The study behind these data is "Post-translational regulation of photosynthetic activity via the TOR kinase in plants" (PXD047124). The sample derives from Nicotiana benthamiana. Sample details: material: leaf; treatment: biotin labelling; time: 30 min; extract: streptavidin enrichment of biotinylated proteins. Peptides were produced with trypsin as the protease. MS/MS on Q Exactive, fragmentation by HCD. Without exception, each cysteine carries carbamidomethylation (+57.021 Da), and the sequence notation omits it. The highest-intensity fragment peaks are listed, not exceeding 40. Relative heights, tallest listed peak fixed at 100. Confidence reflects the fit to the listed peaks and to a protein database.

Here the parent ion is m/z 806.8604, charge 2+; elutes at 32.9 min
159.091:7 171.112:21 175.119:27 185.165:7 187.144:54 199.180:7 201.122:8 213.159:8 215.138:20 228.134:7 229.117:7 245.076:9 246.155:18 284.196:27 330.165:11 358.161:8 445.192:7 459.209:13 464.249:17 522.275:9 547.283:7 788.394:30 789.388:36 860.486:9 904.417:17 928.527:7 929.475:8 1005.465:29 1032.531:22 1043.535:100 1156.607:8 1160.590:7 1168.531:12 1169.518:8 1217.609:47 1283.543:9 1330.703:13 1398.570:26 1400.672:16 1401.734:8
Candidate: TLDDYTVWEEDAR [confident, 99%]
Formula: C70H101N17O27
Calculated monoisotopic mass: 1611.7053 Da
Precursor error: +0.6 ppm
Explained intensity: 33%
Bond coverage: 7 of 12
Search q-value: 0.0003
Measured neutral mass: 1611.706 Da
Order not fixed by the main ion series: T1-L2, V7-D11
Fragment annotation: immonium W (159.091), y1 (175.119), a2 (187.144), b2 (215.138), y2 (246.155), b3 (330.165), b4 (445.192), y7 (904.417), y8 (1005.465), y9 (1168.531), y10 (1283.543), y11 (1398.570)